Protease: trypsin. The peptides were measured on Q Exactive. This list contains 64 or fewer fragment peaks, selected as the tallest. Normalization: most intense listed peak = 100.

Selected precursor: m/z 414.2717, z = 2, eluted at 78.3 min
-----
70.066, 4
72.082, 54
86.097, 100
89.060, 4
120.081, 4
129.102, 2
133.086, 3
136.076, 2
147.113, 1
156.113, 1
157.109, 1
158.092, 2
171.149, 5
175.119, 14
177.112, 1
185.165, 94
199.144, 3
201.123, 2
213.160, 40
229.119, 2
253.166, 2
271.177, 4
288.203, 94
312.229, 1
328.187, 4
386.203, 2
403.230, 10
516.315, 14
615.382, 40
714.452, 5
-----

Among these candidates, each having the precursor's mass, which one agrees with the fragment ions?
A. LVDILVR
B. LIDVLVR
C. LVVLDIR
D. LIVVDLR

C

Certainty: 0.98
Assigned peaks: L/I immonium = 86.097, a2 = 185.165, y2 = 288.203, V immonium = 72.082, b2 = 213.160, y5 = 615.382, y4 = 516.315, y1 = 175.119, y3 = 403.230, y6 = 714.452, internal VV-CO = 171.149, internal VLD = 328.187, y2-NH3 = 271.177, internal VV = 199.144, internal LD-CO = 201.123, y3-NH3 = 386.203, y1-NH3 = 158.092, internal LD = 229.119, y1-H2O = 157.109, b3 = 312.229